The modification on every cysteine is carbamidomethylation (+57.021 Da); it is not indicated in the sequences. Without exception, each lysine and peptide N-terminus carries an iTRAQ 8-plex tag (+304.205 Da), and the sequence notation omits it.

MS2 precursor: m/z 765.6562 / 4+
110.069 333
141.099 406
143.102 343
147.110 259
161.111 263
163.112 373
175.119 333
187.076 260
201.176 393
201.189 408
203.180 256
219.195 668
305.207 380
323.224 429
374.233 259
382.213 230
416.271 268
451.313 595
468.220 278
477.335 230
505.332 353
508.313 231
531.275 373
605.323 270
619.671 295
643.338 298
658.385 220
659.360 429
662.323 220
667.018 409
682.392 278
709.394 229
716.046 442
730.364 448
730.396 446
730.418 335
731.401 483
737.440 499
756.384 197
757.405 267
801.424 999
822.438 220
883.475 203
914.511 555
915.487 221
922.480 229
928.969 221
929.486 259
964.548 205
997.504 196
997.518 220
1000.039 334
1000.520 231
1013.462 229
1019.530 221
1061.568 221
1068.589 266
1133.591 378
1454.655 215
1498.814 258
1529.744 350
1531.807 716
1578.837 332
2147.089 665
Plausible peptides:
1) VKADRDESSPYAAM[+15.9949]LAAQDVAAR: strong
Molecular formula: C116[13C]14H215N37[15N]2O43S
Theoretical neutral mass: 3058.5967 Da
Error: -0.3 ppm
Residues whose order the peaks leave open: V1-Y11, Q18-A22
Peak annotations:
* 175.119 = y1
* 531.275 = y10 2+
* 619.671 = b11 3+
* 643.338 = b12 3+
* 659.360 = y6
* 667.018 = b13 3+
* 716.046 = b14 3+
* 730.396 = y7
* 801.424 = y8
* 914.511 = y9
* 1000.039 = b13 2+

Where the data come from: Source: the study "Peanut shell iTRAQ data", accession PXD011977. The analysed material came from Arachis hypogaea. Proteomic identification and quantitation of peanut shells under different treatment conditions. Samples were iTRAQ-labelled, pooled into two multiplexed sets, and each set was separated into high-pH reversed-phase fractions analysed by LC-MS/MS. Experimental condition: run type: fraction series; material: shell; extract: high-pH reversed-phase peptide fraction; itraq channels: mixed treatment conditions. Peptides were generated by digestion with trypsin. MS instrument: TripleTOF 5600.